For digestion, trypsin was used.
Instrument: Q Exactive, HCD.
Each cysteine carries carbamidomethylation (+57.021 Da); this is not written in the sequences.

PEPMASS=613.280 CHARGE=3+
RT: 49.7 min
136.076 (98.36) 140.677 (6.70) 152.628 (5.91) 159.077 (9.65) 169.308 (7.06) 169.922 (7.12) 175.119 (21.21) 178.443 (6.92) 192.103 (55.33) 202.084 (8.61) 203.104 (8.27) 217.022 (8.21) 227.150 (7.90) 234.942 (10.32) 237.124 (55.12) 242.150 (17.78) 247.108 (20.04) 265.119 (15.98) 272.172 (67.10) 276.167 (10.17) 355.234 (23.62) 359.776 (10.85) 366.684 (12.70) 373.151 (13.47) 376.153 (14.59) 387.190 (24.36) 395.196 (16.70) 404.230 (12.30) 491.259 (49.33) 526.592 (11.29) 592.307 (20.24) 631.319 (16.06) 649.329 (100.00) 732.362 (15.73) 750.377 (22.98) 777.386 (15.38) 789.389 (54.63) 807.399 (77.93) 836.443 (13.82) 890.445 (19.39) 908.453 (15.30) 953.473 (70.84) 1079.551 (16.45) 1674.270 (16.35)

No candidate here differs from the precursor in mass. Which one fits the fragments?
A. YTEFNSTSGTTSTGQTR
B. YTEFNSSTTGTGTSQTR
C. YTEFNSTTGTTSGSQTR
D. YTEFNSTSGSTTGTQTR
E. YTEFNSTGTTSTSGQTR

B; YTEFNSSTTGTGTSQTR.

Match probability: 0.99
Marked peaks: immonium Y (136.076), TG internal (159.077), y1 (175.119), NS internal (202.084), TT internal (203.104), a2 (237.124), b2-H2O (247.108), b2 (265.119), y2 (276.167), y7-H2O++ (366.684), b3-H2O (376.153), y8-H2O++ (395.196), y3 (404.230), y4 (491.259), y5 (592.307), y6-H2O (631.319), y6 (649.329), y7-H2O (732.362), y7 (750.377), y8-H2O (789.389), y8 (807.399), y9 (908.453)